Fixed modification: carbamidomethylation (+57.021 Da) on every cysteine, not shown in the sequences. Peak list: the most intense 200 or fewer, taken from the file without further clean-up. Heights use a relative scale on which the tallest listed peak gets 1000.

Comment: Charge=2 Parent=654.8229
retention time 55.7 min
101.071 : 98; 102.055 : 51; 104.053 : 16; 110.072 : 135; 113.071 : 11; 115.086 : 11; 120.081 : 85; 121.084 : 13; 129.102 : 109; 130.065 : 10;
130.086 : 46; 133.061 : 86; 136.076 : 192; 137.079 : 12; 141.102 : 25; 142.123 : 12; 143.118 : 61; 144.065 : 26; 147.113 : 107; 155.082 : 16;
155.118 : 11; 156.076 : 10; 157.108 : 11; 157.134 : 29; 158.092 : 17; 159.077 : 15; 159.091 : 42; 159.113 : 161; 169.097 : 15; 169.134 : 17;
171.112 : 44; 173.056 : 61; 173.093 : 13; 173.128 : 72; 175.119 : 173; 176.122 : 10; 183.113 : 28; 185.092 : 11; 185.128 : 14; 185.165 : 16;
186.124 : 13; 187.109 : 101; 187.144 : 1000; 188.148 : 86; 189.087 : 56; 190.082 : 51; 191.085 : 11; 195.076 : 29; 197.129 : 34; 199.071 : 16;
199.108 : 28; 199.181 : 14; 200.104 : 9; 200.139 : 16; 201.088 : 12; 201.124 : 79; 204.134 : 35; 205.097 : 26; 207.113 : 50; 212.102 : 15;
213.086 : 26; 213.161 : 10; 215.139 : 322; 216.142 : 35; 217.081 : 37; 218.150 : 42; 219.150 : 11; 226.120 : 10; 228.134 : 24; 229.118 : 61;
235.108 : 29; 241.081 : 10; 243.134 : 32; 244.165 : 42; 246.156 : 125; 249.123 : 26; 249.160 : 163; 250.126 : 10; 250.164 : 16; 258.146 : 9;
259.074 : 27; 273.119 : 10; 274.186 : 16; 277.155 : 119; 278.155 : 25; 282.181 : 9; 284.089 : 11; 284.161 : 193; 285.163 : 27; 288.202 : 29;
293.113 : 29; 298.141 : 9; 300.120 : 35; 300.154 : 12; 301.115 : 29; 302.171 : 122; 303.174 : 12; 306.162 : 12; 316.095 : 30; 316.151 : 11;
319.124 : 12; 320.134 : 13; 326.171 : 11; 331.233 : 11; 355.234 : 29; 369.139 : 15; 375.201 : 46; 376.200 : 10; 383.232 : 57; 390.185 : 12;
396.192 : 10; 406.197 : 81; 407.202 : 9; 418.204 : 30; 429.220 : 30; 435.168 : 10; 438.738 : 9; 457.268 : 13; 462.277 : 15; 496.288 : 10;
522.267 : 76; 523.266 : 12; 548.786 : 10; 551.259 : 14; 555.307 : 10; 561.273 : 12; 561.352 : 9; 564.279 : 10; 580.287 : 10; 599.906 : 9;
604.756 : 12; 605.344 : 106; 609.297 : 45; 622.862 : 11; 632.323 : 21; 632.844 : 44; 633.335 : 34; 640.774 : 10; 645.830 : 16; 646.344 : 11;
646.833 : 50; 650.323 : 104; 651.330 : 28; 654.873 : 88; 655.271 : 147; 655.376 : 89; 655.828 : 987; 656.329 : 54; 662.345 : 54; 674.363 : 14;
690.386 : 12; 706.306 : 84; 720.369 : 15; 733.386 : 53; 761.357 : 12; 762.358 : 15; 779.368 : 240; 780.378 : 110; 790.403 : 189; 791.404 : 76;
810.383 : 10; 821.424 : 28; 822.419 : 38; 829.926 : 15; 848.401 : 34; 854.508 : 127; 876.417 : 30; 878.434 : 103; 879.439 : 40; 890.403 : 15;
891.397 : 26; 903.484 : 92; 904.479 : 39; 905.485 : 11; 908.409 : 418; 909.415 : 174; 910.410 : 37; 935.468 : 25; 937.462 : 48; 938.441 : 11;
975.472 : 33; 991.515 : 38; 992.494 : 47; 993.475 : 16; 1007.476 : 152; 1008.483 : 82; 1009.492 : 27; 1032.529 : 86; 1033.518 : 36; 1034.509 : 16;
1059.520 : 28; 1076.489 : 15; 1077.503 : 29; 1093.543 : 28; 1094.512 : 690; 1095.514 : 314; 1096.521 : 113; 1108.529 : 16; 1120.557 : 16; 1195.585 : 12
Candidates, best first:
- TLSVEEQFEAR | 99%
Modifications: none
Monoisotopic mass: 1307.6357 Da
Precursor mass error: -3.4 ppm
Bond coverage: 9 of 10
Protein: Small ribosomal subunit protein uS14 (rpsN, A0A3G8M9L0)
Stretches of unproven order: T1-L2
Labelled peaks: immonium Q 101.07, immonium E 102.06, immonium F 120.08, immonium F isotope 121.08, y1-H2O 157.11, y1-NH3 158.09, int(SV-CO) 159.11, int(SV-H2O) 169.10, int(EA-CO) 173.09, int(LS-CO) 173.13, y1 175.12, y1 isotope 176.12, int(LS-H2O) 183.11, int(SV) 187.11, a2 187.14, a2 isotope 188.15, b2-H2O 197.13, int(EA) 201.09, int(LS) 201.12, b2 215.14, b2 isotope 216.14, int(VE) 229.12, y2 246.16, b3-H2O 284.16, b3-H2O isotope 285.16, int(SVE-H2O) 298.14, b3 302.17, b3 isotope 303.17, int(SVE) 316.15, y3 375.20, b4-H2O 383.23, y6 2+ 390.19, y4 522.27, y4 isotope 523.27, y5 650.32, y5 isotope 651.33, y6-H2O 761.36, y6 779.37, y6 isotope 780.38, y7-H2O 890.40, y7 908.41, y7 isotope 909.42, y7 2nd isotope 910.41, y8 1007.48, y8 isotope 1008.48, y8 2nd isotope 1009.49, y9 1094.51, y9 isotope 1095.51, y9 2nd isotope 1096.52

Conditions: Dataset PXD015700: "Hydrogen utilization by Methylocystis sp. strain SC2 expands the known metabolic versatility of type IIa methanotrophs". Species: Methylocystis hydrogenophila. Enzyme used for proteolysis: trypsin. Data acquired on Q Exactive.